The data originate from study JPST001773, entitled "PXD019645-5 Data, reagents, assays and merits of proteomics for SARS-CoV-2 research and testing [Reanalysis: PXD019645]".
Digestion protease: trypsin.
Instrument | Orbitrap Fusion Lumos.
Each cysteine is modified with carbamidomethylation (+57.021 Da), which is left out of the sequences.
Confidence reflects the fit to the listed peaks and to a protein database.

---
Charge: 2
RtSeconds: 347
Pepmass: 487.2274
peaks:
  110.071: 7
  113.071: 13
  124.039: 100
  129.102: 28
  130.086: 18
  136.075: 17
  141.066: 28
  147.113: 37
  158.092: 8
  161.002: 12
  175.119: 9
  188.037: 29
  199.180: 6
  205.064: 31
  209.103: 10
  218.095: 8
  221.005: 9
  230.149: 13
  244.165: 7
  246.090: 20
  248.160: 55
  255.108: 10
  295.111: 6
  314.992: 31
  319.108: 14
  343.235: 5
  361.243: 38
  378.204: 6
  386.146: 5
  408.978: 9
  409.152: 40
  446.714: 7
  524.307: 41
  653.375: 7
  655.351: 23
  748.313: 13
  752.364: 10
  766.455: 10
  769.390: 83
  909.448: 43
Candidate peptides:
* GM[+15.9949]NMYLTK [0.99]
Mods: oxidation on M2; Calculated monoisotopic mass: 972.4409 Da; Explained intensity: 62%; Cleavages seen: 6 of 7; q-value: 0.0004; Residues whose order the peaks leave open: G1-M2
Labelled peaks:
129.10: y1-H2O
130.09: y1-NH3
136.08: imm Y
141.07: b2-CH4SO
147.11: y1
205.06: b2
218.10: int NM-CO
230.15: y2-H2O
246.09: int NM
248.16: y2
255.11: b3-CH4SO
295.11: int MY
319.11: b3
343.24: y3-H2O
361.24: y3
378.20: int YLT
386.15: b4-CH4SO
409.15: int NMY
524.31: y4
655.35: y5
752.36: y6-NH3
769.39: y6